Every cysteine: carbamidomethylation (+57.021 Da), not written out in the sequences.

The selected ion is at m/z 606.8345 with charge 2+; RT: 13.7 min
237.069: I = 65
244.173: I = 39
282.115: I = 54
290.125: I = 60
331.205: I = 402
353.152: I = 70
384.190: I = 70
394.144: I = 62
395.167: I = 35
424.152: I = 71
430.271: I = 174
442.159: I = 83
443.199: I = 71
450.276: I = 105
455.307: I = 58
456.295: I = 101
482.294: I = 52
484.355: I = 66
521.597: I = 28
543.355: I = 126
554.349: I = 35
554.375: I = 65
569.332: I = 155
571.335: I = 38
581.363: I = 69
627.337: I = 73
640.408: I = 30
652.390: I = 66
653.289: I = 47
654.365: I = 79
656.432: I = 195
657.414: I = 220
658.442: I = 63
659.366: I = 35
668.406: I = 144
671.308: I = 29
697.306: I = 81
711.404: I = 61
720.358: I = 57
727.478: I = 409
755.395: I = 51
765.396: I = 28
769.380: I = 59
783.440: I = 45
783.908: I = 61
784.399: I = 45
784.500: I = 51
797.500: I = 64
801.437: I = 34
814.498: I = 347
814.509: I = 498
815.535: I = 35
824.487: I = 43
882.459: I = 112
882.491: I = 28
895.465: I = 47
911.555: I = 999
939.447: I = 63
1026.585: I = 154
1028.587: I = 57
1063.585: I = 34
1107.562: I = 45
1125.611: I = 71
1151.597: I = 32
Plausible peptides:
#1 ADDPSALLVSPK (99%)
Modifications: none | Chemical formula: C53H89N13O19 | Calculated monoisotopic mass: 1211.6398 Da | Error: +12.1 ppm | Intensity explained: 37% | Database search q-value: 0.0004
Fragment assignments:
430.271	y4
543.355	y5
656.432	y6
727.478	y7
814.498	y8
882.459	b9
911.555	y9
1026.585	y10

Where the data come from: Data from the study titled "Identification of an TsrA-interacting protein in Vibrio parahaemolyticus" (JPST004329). The study asks how the small protein TsrA represses the type III secretion system 2 regulator VtrB in Vibrio parahaemolyticus. His-tagged TsrA on Ni-NTA beads was incubated with bacterial lysate, and a co-purifying band of about 17 kDa was cut from an SDS-PAGE gel and identified by LC-MS/MS. Conditions of this sample: organism: Vibrio parahaemolyticus; strain: RIMD2210633. Proteolysis was carried out with trypsin.